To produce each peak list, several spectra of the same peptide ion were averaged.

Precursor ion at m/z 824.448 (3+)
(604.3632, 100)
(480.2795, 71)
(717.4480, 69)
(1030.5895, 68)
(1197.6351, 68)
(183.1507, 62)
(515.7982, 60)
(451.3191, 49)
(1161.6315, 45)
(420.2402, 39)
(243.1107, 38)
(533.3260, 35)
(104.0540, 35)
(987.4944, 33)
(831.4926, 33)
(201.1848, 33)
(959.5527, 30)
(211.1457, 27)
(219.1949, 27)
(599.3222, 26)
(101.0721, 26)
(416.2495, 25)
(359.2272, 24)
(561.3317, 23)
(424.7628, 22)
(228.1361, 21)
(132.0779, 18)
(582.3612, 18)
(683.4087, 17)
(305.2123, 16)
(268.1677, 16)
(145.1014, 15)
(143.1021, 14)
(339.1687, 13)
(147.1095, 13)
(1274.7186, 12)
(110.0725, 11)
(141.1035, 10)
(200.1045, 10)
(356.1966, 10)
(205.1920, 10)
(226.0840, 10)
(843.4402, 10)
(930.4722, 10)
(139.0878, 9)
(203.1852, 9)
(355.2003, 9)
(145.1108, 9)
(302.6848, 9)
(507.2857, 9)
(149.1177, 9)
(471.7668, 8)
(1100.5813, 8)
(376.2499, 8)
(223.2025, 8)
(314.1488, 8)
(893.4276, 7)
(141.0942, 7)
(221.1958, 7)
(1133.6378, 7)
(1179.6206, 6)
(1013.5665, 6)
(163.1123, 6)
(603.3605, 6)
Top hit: (itraq8)-DLALNQAMIPLGSC(cam)TMK(itraq8) (prob. 0.99)
Calculated monoisotopic mass: 2470.3207 Da
Bonds covered: 16 of 16
From protein: Glycine dehydrogenase (decarboxylating) (gcvP, P33195)
Species: Escherichia coli
Peak annotations:
y1: 451.3191
y2: 582.3612
y3: 683.4087
y4: 843.4402
y5: 930.4722
y6: 987.4944
y7: 1100.5813
y8: 1197.6351
y8^2: 599.3222
b1: 420.2402
b2: 533.3260
b3: 604.3632
b4: 717.4480
b5: 831.4926
b6: 959.5527
b7: 1030.5895
b8: 1161.6315
b9: 1274.7186
y8-H2O: 1179.6206
b7-NH3: 1013.5665
a8: 1133.6378
int IP-CO: 183.1507
int QA: 200.1045
int IP: 211.1457
int LN: 228.1361
int NQ: 243.1107
int PLG: 268.1677
int NQA: 314.1488
int PLGS: 355.2003
int LNQ: 356.1966
Q immonium: 101.0721
M immonium: 104.0540
whole tag: 305.2123

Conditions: Species sampled: Escherichia coli. Fragmented using HCD.